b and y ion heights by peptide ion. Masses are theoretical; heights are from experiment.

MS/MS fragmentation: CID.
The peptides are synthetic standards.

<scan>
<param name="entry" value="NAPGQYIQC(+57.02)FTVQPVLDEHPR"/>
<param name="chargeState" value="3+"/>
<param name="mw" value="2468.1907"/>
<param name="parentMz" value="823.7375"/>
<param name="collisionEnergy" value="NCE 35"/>
<peak_list>
  <p mass="269.640" I="3" ann="y4++"/>
  <p mass="272.172" I="13" ann="y2"/>
  <p mass="283.140" I="10" ann="b3"/>
  <p mass="327.154" I="3" ann="y5++"/>
  <p mass="340.162" I="5" ann="b4"/>
  <p mass="383.696" I="6" ann="y6++"/>
  <p mass="409.231" I="14" ann="y3"/>
  <p mass="433.230" I="7" ann="y7++"/>
  <p mass="468.220" I="7" ann="b5"/>
  <p mass="481.756" I="63" ann="y8++"/>
  <p mass="538.273" I="31" ann="y4"/>
  <p mass="545.786" I="12" ann="y9++"/>
  <p mass="595.320" I="9" ann="y10++"/>
  <p mass="631.283" I="20" ann="b6"/>
  <p mass="645.844" I="19" ann="y11++"/>
  <p mass="653.300" I="34" ann="y5"/>
  <p mass="719.378" I="40" ann="y12++"/>
  <p mass="744.367" I="18" ann="b7"/>
  <p mass="766.384" I="30" ann="y6"/>
  <p mass="799.393" I="30" ann="y13++"/>
  <p mass="863.422" I="48" ann="y14++"/>
  <p mass="865.453" I="22" ann="y7"/>
  <p mass="872.426" I="8" ann="b8"/>
  <p mass="919.965" I="18" ann="y15++"/>
  <p mass="962.505" I="100" ann="y8"/>
  <p mass="1001.496" I="81" ann="y16++"/>
  <p mass="1032.457" I="7" ann="b9"/>
  <p mass="1065.526" I="14" ann="y17++"/>
  <p mass="1090.564" I="27" ann="y9"/>
  <p mass="1094.036" I="15" ann="y18++"/>
  <p mass="1099.520" I="15" ann="b19++"/>
  <p mass="1148.047" I="1" ann="b20++"/>
  <p mass="1179.525" I="7" ann="b10"/>
  <p mass="1189.632" I="4" ann="y10"/>
  <p mass="1280.573" I="8" ann="b11"/>
  <p mass="1290.680" I="6" ann="y11"/>
  <p mass="1379.641" I="6" ann="b12"/>
  <p mass="1437.749" I="4" ann="y12"/>
  <p mass="1507.700" I="6" ann="b13"/>
  <p mass="1597.779" I="1" ann="y13"/>
  <p mass="1725.838" I="1" ann="y14"/>
  <p mass="1816.905" I="1" ann="b16"/>
</peak_list>
</scan>

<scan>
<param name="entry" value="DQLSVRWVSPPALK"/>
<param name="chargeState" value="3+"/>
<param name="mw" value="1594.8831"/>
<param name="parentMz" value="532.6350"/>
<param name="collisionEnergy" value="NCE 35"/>
<peak_list>
  <p mass="166.121" I="1" ann="y3++"/>
  <p mass="244.093" I="17" ann="b2"/>
  <p mass="260.197" I="1" ann="y2"/>
  <p mass="263.173" I="1" ann="y5++"/>
  <p mass="306.689" I="3" ann="y6++"/>
  <p mass="331.234" I="1" ann="y3"/>
  <p mass="350.193" I="2" ann="b6++"/>
  <p mass="356.224" I="1" ann="y7++"/>
  <p mass="357.177" I="6" ann="b3"/>
  <p mass="428.287" I="1" ann="y4"/>
  <p mass="443.233" I="5" ann="b7++"/>
  <p mass="444.209" I="3" ann="b4"/>
  <p mass="449.263" I="2" ann="y8++"/>
  <p mass="492.767" I="14" ann="b8++"/>
  <p mass="525.340" I="5" ann="y5"/>
  <p mass="527.314" I="2" ann="y9++"/>
  <p mass="536.283" I="1" ann="b9++"/>
  <p mass="543.277" I="1" ann="b5"/>
  <p mass="576.848" I="8" ann="y10++"/>
  <p mass="584.809" I="1" ann="b10++"/>
  <p mass="612.372" I="32" ann="y6"/>
  <p mass="620.364" I="33" ann="y11++"/>
  <p mass="633.336" I="1" ann="b11++"/>
  <p mass="676.906" I="100" ann="y12++"/>
  <p mass="699.378" I="2" ann="b6"/>
  <p mass="711.440" I="3" ann="y7"/>
  <p mass="725.396" I="1" ann="b13++"/>
  <p mass="885.458" I="2" ann="b7"/>
  <p mass="897.519" I="1" ann="y8"/>
  <p mass="984.526" I="1" ann="b8"/>
  <p mass="1053.620" I="1" ann="y9"/>
  <p mass="1071.558" I="1" ann="b9"/>
  <p mass="1239.721" I="1" ann="y11"/>
  <p mass="1265.664" I="1" ann="b11"/>
</peak_list>
</scan>

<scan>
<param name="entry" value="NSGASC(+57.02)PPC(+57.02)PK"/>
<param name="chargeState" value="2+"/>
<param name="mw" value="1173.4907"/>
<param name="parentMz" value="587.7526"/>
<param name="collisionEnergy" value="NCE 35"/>
<peak_list>
  <p mass="202.082" I="13" ann="b2"/>
  <p mass="244.166" I="14" ann="y2"/>
  <p mass="259.104" I="17" ann="b3"/>
  <p mass="299.655" I="1" ann="y5++"/>
  <p mass="330.141" I="27" ann="b4"/>
  <p mass="379.670" I="1" ann="y6++"/>
  <p mass="404.196" I="2" ann="y3"/>
  <p mass="417.173" I="12" ann="b5"/>
  <p mass="423.186" I="4" ann="y7++"/>
  <p mass="487.215" I="13" ann="y9++"/>
  <p mass="501.249" I="8" ann="y4"/>
  <p mass="530.731" I="16" ann="y10++"/>
  <p mass="577.203" I="26" ann="b6"/>
  <p mass="598.302" I="100" ann="y5"/>
  <p mass="674.256" I="3" ann="b7"/>
  <p mass="758.332" I="35" ann="y6"/>
  <p mass="771.309" I="2" ann="b8"/>
  <p mass="845.364" I="86" ann="y7"/>
  <p mass="916.402" I="16" ann="y8"/>
  <p mass="931.340" I="20" ann="b9"/>
  <p mass="973.423" I="27" ann="y9"/>
  <p mass="1028.392" I="2" ann="b10"/>
  <p mass="1060.455" I="1" ann="y10"/>
</peak_list>
</scan>

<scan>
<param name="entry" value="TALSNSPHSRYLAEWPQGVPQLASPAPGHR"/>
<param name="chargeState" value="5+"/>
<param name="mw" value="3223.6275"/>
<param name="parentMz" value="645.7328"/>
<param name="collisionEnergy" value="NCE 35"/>
<peak_list>
  <p mass="233.630" I="2" ann="y4++"/>
  <p mass="241.130" I="1" ann="y7+++"/>
  <p mass="269.148" I="1" ann="y5++"/>
  <p mass="286.176" I="1" ann="b3"/>
  <p mass="302.503" I="1" ann="y9+++"/>
  <p mass="312.178" I="1" ann="y2"/>
  <p mass="317.675" I="3" ann="y6++"/>
  <p mass="345.189" I="1" ann="y10+++"/>
  <p mass="351.181" I="1" ann="b10+++"/>
  <p mass="361.191" I="4" ann="y7++"/>
  <p mass="369.199" I="1" ann="y3"/>
  <p mass="373.208" I="1" ann="b4"/>
  <p mass="377.540" I="9" ann="y11+++"/>
  <p mass="396.709" I="1" ann="y8++"/>
  <p mass="443.230" I="1" ann="b12+++"/>
  <p mass="453.251" I="1" ann="y9++"/>
  <p mass="466.252" I="8" ann="y4"/>
  <p mass="466.909" I="2" ann="b13+++"/>
  <p mass="472.257" I="1" ann="y14+++"/>
  <p mass="487.251" I="1" ann="b5"/>
  <p mass="504.607" I="36" ann="y15+++"/>
  <p mass="509.923" I="1" ann="b14+++"/>
  <p mass="517.281" I="1" ann="y10++"/>
  <p mass="526.268" I="1" ann="b10++"/>
  <p mass="537.289" I="1" ann="y5"/>
  <p mass="565.807" I="40" ann="y11++"/>
  <p mass="566.634" I="35" ann="y16+++"/>
  <p mass="571.950" I="6" ann="b15+++"/>
  <p mass="574.283" I="1" ann="b6"/>
  <p mass="604.301" I="4" ann="b16+++"/>
  <p mass="607.799" I="2" ann="b11++"/>
  <p mass="615.341" I="3" ann="y12++"/>
  <p mass="633.327" I="3" ann="y18+++"/>
  <p mass="634.342" I="16" ann="y6"/>
  <p mass="664.341" I="2" ann="b12++"/>
  <p mass="665.994" I="14" ann="b18+++"/>
  <p mass="671.022" I="1" ann="y19+++"/>
  <p mass="671.336" I="1" ann="b7"/>
  <p mass="699.017" I="3" ann="b19+++"/>
  <p mass="707.881" I="4" ann="y14++"/>
  <p mass="721.374" I="7" ann="y7"/>
  <p mass="725.376" I="1" ann="y20+++"/>
  <p mass="731.368" I="2" ann="b20+++"/>
  <p mass="756.408" I="11" ann="y15++"/>
  <p mass="764.381" I="100" ann="b14++"/>
  <p mass="777.410" I="2" ann="y21+++"/>
  <p mass="792.411" I="5" ann="y8"/>
  <p mass="806.421" I="2" ann="y22+++"/>
  <p mass="808.395" I="1" ann="b8"/>
  <p mass="811.749" I="4" ann="b22+++"/>
  <p mass="835.428" I="2" ann="b23+++"/>
  <p mass="849.447" I="2" ann="y16++"/>
  <p mass="857.421" I="37" ann="b15++"/>
  <p mass="864.438" I="1" ann="b24+++"/>
  <p mass="895.427" I="1" ann="b9"/>
  <p mass="896.789" I="1" ann="b25+++"/>
  <p mass="905.495" I="4" ann="y9"/>
  <p mass="913.469" I="1" ann="y25+++"/>
  <p mass="913.968" I="1" ann="y17++"/>
  <p mass="920.468" I="1" ann="b26+++"/>
  <p mass="951.483" I="1" ann="y26+++"/>
  <p mass="969.977" I="3" ann="b17++"/>
  <p mass="980.494" I="1" ann="y27+++"/>
  <p mass="998.487" I="19" ann="b18++"/>
  <p mass="1018.188" I="1" ann="y28+++"/>
  <p mass="1041.867" I="1" ann="y29+++"/>
  <p mass="1048.021" I="17" ann="b19++"/>
  <p mass="1087.561" I="1" ann="y20++"/>
  <p mass="1096.548" I="1" ann="b20++"/>
  <p mass="1130.607" I="1" ann="y11"/>
  <p mass="1160.577" I="1" ann="b21++"/>
  <p mass="1209.127" I="1" ann="y22++"/>
  <p mass="1327.675" I="1" ann="b12"/>
  <p mass="1398.712" I="1" ann="b13"/>
  <p mass="1428.725" I="1" ann="b27++"/>
  <p mass="1527.755" I="1" ann="b14"/>
  <p mass="1713.834" I="1" ann="b15"/>
</peak_list>
</scan>

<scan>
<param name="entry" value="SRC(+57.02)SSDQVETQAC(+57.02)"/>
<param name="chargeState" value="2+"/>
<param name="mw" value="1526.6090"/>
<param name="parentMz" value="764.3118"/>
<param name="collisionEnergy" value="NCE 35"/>
<peak_list>
  <p mass="244.140" I="2" ann="b2"/>
  <p mass="250.086" I="21" ann="y2"/>
  <p mass="347.135" I="1" ann="b6++"/>
  <p mass="378.144" I="9" ann="y3"/>
  <p mass="404.171" I="2" ann="b3"/>
  <p mass="411.164" I="1" ann="b7++"/>
  <p mass="479.192" I="28" ann="y4"/>
  <p mass="491.203" I="4" ann="b4"/>
  <p mass="525.219" I="2" ann="b9++"/>
  <p mass="575.743" I="6" ann="b10++"/>
  <p mass="578.235" I="8" ann="b5"/>
  <p mass="608.234" I="30" ann="y5"/>
  <p mass="639.773" I="23" ann="b11++"/>
  <p mass="675.291" I="94" ann="b12++"/>
  <p mass="693.262" I="22" ann="b6"/>
  <p mass="707.303" I="19" ann="y6"/>
  <p mass="720.796" I="1" ann="y12++"/>
  <p mass="821.321" I="32" ann="b7"/>
  <p mass="835.361" I="9" ann="y7"/>
  <p mass="920.389" I="100" ann="b8"/>
  <p mass="950.388" I="4" ann="y8"/>
  <p mass="1037.420" I="3" ann="y9"/>
  <p mass="1049.432" I="100" ann="b9"/>
  <p mass="1124.452" I="2" ann="y10"/>
  <p mass="1150.479" I="38" ann="b10"/>
  <p mass="1278.538" I="68" ann="b11"/>
  <p mass="1284.483" I="5" ann="y11"/>
  <p mass="1349.575" I="41" ann="b12"/>
</peak_list>
</scan>

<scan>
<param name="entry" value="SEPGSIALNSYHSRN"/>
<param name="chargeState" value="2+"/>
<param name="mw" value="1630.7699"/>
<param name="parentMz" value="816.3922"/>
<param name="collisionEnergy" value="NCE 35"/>
<peak_list>
  <p mass="289.162" I="1" ann="y2"/>
  <p mass="314.135" I="1" ann="b3"/>
  <p mass="371.156" I="1" ann="b4"/>
  <p mass="376.194" I="3" ann="y3"/>
  <p mass="439.199" I="1" ann="y7++"/>
  <p mass="458.188" I="1" ann="b5"/>
  <p mass="513.253" I="4" ann="y4"/>
  <p mass="531.260" I="1" ann="y9++"/>
  <p mass="571.272" I="2" ann="b6"/>
  <p mass="587.802" I="1" ann="y10++"/>
  <p mass="631.318" I="2" ann="y11++"/>
  <p mass="642.309" I="8" ann="b7"/>
  <p mass="659.829" I="1" ann="y12++"/>
  <p mass="672.315" I="1" ann="b13++"/>
  <p mass="676.316" I="3" ann="y5"/>
  <p mass="708.355" I="100" ann="y13++"/>
  <p mass="750.365" I="8" ann="b14++"/>
  <p mass="755.393" I="2" ann="b8"/>
  <p mass="763.348" I="6" ann="y6"/>
  <p mass="772.876" I="1" ann="y14++"/>
  <p mass="869.436" I="1" ann="b9"/>
  <p mass="877.391" I="9" ann="y7"/>
  <p mass="956.468" I="1" ann="b10"/>
  <p mass="990.475" I="7" ann="y8"/>
  <p mass="1061.512" I="12" ann="y9"/>
  <p mass="1119.532" I="1" ann="b11"/>
  <p mass="1174.596" I="3" ann="y10"/>
  <p mass="1256.591" I="3" ann="b12"/>
  <p mass="1261.628" I="1" ann="y11"/>
  <p mass="1318.650" I="1" ann="y12"/>
  <p mass="1343.623" I="1" ann="b13"/>
  <p mass="1415.703" I="2" ann="y13"/>
</peak_list>
</scan>